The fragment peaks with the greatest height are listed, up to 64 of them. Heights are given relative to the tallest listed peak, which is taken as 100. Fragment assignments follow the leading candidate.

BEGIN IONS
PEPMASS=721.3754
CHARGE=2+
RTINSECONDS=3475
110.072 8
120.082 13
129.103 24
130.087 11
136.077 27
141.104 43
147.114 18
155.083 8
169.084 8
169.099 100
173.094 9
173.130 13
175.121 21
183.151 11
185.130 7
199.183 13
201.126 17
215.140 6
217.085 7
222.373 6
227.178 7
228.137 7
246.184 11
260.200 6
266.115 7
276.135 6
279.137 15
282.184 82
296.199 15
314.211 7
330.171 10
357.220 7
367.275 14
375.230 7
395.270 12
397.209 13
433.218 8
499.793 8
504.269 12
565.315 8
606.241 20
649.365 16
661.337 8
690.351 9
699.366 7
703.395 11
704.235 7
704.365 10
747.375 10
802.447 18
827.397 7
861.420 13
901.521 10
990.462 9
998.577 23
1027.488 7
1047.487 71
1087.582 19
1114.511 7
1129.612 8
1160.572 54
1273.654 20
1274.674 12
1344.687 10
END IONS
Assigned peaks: y1-H2O at 129.103; y1-NH3 at 130.087; a2 at 141.104; y1 at 147.114; b2 at 169.099; int(AI) at 185.130; int(IL-CO) at 199.183; int(IL) at 227.178; y2 at 246.184; b3 at 282.184; y3-H2O at 357.220; a4 at 367.275; y3 at 375.230; b4 at 395.270; y4 at 504.269; y5 at 690.351; y6 at 747.375; y7 at 861.420; y8 at 990.462; y9 at 1047.487; y10 at 1160.572; y11 at 1273.654; y12 at 1344.687
Candidate sequences: {"PAILGENGWEEVK": "very high"}
Modified residues: none; Molecular formula: C65H100N16O21; Theoretical neutral mass: 1440.7249 Da; Precursor error: +7.9 ppm; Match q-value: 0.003

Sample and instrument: The protease used was trypsin. Instrument: Orbitrap Fusion, HCD.